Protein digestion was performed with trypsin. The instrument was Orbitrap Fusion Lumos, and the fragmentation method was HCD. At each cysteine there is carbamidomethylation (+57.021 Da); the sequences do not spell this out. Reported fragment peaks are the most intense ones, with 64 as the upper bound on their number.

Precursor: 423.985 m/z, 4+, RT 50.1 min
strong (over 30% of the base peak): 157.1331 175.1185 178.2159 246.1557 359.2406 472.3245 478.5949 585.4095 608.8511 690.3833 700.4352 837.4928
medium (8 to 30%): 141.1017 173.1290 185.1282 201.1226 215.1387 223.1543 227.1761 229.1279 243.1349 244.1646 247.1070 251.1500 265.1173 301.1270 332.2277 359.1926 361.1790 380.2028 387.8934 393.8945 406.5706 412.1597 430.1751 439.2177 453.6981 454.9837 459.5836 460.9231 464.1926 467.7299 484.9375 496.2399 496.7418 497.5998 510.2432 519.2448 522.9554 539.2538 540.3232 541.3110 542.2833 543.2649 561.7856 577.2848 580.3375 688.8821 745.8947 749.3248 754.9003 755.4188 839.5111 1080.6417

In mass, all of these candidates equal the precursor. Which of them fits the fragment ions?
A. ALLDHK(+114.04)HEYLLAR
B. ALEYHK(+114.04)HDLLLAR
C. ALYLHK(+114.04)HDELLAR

Answer B: ALEYHK(+114.04)HDLLLAR. Matching the b and y ions to the spectrum gives 6 for A, 12 for B and 6 for C.

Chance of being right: 0.99
What each peak is: y1 (175.1185), y2 (246.1557), y3 (359.2406), y4 (472.3245), y5 (585.4095), y6 (700.4352), y7 (837.4928), y8++ (540.3232), y9++ (608.8511), y10++ (690.3833), y11++ (754.9003), b2 (185.1282), y2-NH3 (229.1279), y11-H2O++ (745.8947), a2 (157.1331), int. LE-CO (215.1387), int. LL (227.1761), int. LE (243.1349), int. YH (301.1270), int. HK(+114.04) (380.2028), int. EYH-H2O (412.1597), int. EYH (430.1751), int. YHK(+114.04) (543.2649)